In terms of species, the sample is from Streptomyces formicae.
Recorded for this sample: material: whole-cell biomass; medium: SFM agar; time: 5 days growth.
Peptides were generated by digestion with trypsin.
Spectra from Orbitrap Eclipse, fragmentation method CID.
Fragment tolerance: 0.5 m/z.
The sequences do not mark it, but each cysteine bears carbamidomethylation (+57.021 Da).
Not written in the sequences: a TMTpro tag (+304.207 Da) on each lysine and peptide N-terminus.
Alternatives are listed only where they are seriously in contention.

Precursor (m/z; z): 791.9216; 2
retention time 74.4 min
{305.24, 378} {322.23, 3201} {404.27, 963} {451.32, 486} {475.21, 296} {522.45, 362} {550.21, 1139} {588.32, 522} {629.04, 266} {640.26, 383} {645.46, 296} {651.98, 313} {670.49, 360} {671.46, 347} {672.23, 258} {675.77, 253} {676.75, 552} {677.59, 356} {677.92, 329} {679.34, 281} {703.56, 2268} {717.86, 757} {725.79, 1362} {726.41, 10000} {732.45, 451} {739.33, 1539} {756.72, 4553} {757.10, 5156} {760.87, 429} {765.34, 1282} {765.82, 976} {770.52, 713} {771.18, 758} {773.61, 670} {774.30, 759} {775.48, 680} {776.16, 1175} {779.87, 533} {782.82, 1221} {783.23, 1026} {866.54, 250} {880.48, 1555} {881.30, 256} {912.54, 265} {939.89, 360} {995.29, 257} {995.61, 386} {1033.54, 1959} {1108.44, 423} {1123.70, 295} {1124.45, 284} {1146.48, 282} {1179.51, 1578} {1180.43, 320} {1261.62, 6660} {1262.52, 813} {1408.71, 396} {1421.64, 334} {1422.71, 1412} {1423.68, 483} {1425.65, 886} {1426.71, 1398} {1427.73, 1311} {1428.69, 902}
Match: VALDTNDIDFR
Conf.: 99%
PTMs: only the fixed ones; Mass error: -2.3 ppm; Cleavages seen: 8 of 10; Source protein: NADH-quinone oxidoreductase (KY5_4713, A0A291QDF5); Protein's organism: Streptomyces formicae; Observed mass: 1581.829 Da; Order not shown by the fragments: T5-D7
Interpreted peaks:
* 305.24 = y2-17
* 322.23 = y2
* 404.27 = b1
* 475.21 = b2
* 550.21 = y4
* 588.32 = b3
* 703.56 = b4
* 782.82 = p-18^2
* 880.48 = y7
* 881.30 = y7 isotope
* 1033.54 = b7
* 1108.44 = y9
* 1146.48 = b8
* 1179.51 = y10
* 1180.43 = y10 isotope
* 1261.62 = b9
* 1262.52 = b9 isotope
* 1408.71 = b10